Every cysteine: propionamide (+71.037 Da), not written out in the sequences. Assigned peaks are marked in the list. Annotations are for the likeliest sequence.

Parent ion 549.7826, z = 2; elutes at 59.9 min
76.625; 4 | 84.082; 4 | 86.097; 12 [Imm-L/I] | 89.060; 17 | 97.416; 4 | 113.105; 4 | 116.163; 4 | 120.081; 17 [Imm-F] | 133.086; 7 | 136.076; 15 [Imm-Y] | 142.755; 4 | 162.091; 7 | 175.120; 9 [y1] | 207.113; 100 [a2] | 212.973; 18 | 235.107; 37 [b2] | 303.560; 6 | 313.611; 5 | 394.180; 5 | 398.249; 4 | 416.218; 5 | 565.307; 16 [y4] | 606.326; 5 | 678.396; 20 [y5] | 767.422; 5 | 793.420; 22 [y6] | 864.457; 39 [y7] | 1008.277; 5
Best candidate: SFADINLYR (prob. 99%)
Modified residues: none
Monoisotopic mass: 1097.5506 Da
Share of listed intensity explained: 72%
Protein: small monomeric GTPase (NRAS, A5D7R9)
Protein positions: 89-97
Species: Bos taurus
Observed mass: 1097.551 Da
Stretches of unproven order: S1-F2, N6-Y8

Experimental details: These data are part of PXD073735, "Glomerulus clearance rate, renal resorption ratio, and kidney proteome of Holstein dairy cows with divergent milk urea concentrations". The sample material stems from Bos taurus. Digested with trypsin. Measured on Q Exactive HF.